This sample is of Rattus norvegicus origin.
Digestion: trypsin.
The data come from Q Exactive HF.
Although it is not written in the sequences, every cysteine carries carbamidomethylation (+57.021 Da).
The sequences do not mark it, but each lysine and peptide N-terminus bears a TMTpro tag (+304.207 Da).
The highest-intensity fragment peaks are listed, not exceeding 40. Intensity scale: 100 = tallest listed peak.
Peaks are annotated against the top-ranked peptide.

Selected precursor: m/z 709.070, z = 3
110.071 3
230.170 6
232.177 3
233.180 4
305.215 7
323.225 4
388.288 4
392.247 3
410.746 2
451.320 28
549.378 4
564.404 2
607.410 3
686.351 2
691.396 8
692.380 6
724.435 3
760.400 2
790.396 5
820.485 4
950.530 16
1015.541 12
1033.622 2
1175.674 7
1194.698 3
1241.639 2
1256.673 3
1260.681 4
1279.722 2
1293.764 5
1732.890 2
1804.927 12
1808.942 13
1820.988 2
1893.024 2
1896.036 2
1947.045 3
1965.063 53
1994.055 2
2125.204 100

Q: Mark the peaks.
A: 451.320 is y1 +K, 564.404 is y2 +L, 724.435 is y3 +C, 950.530 is y5 +PE, 392.247 is b1 +S, 686.351 is b3 +MY, 1175.674 is b5 +GK, 692.380 is b7-H2O++, 2125.204 is prec, 305.215 is intact tag

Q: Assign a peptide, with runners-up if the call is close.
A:
1. SMYGKPECLK [confident]